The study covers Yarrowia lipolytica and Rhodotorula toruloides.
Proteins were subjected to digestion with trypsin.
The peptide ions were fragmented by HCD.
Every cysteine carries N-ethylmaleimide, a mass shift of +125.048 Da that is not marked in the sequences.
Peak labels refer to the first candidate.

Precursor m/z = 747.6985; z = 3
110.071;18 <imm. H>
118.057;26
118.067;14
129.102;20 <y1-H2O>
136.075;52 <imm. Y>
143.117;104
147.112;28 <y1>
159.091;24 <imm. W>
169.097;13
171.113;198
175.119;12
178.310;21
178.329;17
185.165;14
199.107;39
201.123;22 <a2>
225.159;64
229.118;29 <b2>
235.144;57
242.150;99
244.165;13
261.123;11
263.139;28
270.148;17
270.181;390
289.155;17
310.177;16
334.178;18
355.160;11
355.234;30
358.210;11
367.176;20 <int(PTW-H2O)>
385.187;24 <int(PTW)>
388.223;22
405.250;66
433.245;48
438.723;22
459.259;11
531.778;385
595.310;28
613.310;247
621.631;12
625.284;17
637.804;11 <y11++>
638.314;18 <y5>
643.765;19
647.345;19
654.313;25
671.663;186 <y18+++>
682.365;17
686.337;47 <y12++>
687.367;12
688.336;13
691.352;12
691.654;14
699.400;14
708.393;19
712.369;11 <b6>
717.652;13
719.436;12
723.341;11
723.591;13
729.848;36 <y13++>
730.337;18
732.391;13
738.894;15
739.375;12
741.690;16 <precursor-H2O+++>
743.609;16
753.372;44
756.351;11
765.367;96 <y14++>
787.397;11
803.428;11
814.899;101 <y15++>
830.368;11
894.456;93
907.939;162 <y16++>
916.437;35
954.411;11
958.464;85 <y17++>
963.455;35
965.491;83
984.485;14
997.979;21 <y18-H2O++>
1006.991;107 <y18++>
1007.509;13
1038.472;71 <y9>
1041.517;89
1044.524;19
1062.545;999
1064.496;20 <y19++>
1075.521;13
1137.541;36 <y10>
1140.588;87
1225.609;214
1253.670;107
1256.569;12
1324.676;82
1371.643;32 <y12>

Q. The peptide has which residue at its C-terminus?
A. K, lysine.

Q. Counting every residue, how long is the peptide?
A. The peptide has 20 residues.

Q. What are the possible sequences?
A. LDPTWVASPHVGEVDYEAQK - 0.99